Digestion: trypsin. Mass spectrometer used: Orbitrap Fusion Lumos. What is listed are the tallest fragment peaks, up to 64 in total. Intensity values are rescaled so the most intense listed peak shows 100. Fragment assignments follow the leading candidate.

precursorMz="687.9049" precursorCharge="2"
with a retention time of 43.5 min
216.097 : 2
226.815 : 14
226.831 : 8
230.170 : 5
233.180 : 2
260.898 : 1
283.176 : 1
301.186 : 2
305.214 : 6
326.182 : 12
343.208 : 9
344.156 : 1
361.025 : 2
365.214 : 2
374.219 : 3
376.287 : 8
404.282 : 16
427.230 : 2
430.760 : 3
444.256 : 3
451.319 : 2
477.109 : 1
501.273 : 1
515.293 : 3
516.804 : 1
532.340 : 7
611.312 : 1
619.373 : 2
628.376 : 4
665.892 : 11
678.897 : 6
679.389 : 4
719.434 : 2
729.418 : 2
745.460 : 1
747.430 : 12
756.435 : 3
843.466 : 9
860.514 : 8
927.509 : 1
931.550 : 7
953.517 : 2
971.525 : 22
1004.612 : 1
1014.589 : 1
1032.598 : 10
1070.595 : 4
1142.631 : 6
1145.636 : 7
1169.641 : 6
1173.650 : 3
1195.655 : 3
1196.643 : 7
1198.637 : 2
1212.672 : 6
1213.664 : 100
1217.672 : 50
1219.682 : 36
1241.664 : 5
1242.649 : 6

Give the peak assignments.
343.208 (y3), 444.256 (y4), 515.293 (y5), 628.376 (y6), 756.435 (y7), 843.466 (y8), 971.525 (y9), 404.282 (b1), 532.340 (b2), 619.373 (b3), 747.430 (b4), 860.514 (b5), 931.550 (b6), 1032.598 (b7), 326.182 (y3-NH3), 427.230 (y4-NH3), 953.517 (y9-H2O), 729.418 (b4-H2O), 1014.589 (b7-H2O), 376.287 (a1), 719.434 (a4), 678.897 (parent-H2O++), 679.389 (parent-NH3++), 344.156 (int QSQ), 305.214 (tag ion)

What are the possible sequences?
[TMTpro]-VQSQLATPAR (very strong)

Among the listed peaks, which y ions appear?
y3, y4, y5, y6, y7, y8 and y9.

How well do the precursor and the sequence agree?
The error is +0.1 ppm, given a calculated m/z of 687.9049.